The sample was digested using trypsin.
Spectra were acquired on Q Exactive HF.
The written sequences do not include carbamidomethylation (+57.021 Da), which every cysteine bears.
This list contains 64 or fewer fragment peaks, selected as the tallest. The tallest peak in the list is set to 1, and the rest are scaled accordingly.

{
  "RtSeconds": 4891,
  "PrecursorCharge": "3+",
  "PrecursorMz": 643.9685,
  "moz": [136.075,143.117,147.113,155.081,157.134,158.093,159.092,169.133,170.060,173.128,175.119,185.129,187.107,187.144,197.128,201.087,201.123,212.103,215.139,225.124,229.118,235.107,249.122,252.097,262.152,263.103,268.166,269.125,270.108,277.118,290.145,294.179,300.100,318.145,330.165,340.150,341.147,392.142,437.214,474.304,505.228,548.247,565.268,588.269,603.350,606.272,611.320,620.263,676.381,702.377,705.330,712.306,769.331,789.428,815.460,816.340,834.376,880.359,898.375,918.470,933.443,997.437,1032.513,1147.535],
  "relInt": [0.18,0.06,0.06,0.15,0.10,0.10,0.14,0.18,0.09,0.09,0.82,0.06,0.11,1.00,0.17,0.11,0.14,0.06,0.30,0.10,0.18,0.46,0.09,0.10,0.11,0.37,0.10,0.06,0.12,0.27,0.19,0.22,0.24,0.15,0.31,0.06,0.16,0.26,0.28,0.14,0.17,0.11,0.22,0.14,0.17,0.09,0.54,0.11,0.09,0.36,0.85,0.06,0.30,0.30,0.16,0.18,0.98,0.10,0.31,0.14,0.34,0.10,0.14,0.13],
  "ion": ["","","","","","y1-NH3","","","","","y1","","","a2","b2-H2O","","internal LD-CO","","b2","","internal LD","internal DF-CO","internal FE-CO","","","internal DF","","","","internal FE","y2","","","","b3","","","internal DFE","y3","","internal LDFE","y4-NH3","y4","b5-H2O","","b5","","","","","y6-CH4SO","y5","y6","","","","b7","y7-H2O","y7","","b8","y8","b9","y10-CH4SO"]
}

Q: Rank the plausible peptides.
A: TLDFELDVVEGM[Oxidation]QFDR - confident, 99%

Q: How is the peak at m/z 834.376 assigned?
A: The peak at m/z 834.376 comes from b7, that is, the first 7 residues (TLDFELD), charge 1+.